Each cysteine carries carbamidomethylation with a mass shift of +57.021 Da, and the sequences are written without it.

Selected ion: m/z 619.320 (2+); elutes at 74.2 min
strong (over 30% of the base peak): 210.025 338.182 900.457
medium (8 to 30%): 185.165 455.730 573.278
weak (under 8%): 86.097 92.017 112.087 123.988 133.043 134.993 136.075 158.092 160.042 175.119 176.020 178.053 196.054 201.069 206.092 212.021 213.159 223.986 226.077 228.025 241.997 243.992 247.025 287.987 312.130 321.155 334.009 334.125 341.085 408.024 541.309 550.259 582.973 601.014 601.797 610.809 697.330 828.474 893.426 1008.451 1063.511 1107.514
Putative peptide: LVDGRFPDYR
ID confidence: 99%
Not ruled out: none
PTMs: none; Elemental formula: C56H84N16O16; Cleavages seen: 6 of 9; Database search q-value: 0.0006; From protein: Beta sliding clamp (dnaN, P0A990); Position in protein: 236-245; Protein's organism: Escherichia coli; Measured neutral mass: 1236.625 Da; Stretches of unproven order: L1-V2, G4-R5, P7-D8
Marked peaks: 338.18 y2, 900.46 b8, 455.73 y7 2+, 185.17 a2, 86.10 imm(L/I), 175.12 y1, 1008.45 y8-NH3, 321.16 y2-NH3, 541.31 b5, 213.16 b2, 136.08 imm(Y), 697.33 y5, 550.26 y4, 893.43 y7-NH3, 158.09 y1-NH3, 112.09 imm(R-NH3), 1063.51 b9, 1107.51 y9-NH3, 610.81 precursor-NH3 2+

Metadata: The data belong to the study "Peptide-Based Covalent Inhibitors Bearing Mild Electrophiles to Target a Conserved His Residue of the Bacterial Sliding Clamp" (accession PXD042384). The sample was prepared from Escherichia coli. Peptide-based targeted covalent inhibitors carrying mild electrophiles were designed to bind His175 of the Escherichia coli sliding clamp. Pull-down proteomics was used to test whether the chloroacetamide-based inhibitor engages the sliding clamp selectively in bacterial lysate. Enzymatic digestion was performed using trypsin. Note that the instrument was Q Exactive.